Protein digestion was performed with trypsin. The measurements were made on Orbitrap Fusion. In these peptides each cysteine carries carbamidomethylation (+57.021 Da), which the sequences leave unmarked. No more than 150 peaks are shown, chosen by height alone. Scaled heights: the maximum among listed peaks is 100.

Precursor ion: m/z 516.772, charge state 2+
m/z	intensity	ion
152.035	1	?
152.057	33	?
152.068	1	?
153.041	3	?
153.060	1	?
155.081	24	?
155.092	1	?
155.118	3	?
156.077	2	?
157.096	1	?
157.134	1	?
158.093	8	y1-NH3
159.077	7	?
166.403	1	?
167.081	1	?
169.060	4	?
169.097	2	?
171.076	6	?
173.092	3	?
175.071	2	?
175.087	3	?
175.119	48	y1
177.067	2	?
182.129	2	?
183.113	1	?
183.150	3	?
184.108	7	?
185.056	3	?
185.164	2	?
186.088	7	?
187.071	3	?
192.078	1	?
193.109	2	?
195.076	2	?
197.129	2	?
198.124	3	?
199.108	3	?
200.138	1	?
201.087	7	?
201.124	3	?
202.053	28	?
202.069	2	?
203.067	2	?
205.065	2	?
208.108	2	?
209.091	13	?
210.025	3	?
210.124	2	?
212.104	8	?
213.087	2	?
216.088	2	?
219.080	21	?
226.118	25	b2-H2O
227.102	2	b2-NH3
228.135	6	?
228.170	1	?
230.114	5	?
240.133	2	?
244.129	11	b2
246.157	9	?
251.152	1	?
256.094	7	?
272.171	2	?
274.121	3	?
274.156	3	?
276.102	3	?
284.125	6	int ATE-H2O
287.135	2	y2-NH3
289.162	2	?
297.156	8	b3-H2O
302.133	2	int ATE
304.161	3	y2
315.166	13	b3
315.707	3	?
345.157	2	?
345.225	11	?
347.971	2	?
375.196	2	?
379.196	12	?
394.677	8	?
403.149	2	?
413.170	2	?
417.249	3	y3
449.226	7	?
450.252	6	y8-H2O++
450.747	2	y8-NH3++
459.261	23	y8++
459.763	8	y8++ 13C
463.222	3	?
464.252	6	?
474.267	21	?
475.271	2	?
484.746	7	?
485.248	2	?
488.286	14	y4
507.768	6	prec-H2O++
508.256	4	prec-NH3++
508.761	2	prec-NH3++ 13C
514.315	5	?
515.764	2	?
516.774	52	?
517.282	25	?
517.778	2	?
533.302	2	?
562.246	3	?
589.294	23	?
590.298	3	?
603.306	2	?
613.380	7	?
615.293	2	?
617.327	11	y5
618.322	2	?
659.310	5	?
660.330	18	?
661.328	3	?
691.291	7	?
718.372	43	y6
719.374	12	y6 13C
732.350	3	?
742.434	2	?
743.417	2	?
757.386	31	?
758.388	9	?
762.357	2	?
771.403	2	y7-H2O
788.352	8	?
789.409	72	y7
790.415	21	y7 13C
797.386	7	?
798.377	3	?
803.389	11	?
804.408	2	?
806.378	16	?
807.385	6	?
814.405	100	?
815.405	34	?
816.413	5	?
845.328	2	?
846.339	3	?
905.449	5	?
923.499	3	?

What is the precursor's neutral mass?
1031.529 Da, where the mass equals 2 times (m/z − 1.00728).

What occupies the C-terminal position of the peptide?
Arginine, R.

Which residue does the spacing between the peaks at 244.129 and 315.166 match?
Between the peaks lies a gap of 71.037, matching alanine (A), for which the residue mass is 71.037.

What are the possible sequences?
DKATEALER (prob. 99%)
Apparently also in the isolation window: AM[+15.9949]GPADEVAR/2 at m/z 516.74, with b2 219.080, y2 246.157, b3 276.102, y3 345.225, y4 474.267, y5 589.294, y6 660.330, y7 757.386, y8 814.405